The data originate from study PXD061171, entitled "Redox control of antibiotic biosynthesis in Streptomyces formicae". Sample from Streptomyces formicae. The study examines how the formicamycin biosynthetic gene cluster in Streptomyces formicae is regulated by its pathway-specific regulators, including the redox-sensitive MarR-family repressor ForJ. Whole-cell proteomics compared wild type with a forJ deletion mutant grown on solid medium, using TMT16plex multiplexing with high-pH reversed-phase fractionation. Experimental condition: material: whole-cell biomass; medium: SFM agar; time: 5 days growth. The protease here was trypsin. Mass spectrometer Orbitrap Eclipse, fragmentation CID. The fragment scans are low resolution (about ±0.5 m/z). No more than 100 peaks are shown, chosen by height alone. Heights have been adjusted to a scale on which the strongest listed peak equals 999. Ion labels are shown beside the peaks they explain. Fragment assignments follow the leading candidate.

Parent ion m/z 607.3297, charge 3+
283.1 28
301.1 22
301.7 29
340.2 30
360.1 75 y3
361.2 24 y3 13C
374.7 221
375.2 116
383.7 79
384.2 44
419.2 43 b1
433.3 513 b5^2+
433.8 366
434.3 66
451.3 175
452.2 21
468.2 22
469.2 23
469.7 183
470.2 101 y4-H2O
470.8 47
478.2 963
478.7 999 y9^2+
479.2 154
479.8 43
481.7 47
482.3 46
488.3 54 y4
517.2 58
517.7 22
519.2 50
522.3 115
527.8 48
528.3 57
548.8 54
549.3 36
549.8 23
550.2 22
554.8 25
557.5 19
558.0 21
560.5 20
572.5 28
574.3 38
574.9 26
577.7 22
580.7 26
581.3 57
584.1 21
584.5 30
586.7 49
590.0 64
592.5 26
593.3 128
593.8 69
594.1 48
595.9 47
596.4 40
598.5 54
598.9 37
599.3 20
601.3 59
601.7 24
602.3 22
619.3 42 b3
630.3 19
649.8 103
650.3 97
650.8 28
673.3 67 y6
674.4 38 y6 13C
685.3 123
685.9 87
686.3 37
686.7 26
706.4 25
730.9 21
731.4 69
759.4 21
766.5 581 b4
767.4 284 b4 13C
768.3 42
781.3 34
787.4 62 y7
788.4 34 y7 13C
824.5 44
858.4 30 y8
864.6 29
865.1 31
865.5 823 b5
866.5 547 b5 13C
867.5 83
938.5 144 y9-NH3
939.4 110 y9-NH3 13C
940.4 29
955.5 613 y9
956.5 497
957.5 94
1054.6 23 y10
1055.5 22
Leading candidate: [TMTpro]-NISFVPANGQQGQR
Reliability: 0.99
Alternative assignments: -
Elemental formula: C72[13C]7H127N23[15N]2O24; Theoretical neutral mass: 1818.9661 Da; Error: +0.6 ppm; Share of listed intensity explained: 47%; Backbone bonds with an ion: 9 of 13; Source protein: Uncharacterized protein (KY5_6406c, A0A291QIV9); Taxon: Streptomyces formicae; Measured neutral mass: 1818.967 Da; Order taken from the database: I2-S3, G9-Q10, G12-R14